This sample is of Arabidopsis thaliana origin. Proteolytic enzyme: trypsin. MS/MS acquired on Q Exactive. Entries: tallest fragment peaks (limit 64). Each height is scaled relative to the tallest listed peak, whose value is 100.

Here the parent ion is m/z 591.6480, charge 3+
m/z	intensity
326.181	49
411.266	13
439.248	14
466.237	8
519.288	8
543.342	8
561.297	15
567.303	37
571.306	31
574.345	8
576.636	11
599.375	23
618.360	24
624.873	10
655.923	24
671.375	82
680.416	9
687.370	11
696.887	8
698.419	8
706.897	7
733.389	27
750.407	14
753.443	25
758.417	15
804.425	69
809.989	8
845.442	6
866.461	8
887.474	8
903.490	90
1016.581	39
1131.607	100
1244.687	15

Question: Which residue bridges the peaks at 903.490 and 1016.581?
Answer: The gap amounts to 113.091; the matching residue is leucine or isoleucine (L/I) at residue mass 113.084.

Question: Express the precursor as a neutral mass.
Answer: Neutral mass = 3 × (m/z − 1.00728) = 1771.922 Da.

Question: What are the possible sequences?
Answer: SWSAPIDIVADVKSER, probability 0.99

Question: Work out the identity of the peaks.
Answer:
y4 519.288
y5 618.360
y12²⁺ 671.375
y13²⁺ 706.897
y6 733.389
y14²⁺ 750.407
y7 804.425
y8 903.490
y9 1016.581
y10 1131.607
y11 1244.687

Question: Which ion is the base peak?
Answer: The signal at m/z 1131.607 is annotated y10: the last 10 residues (DIVADVKSER), charge 1+.

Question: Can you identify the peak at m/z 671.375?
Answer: The peak at m/z 671.375 belongs to y12²⁺, i.e. the last 12 residues (PIDIVADVKSER), charge 2+.

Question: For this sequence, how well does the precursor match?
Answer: We calculate m/z 591.6441, so the error is +6.6 ppm.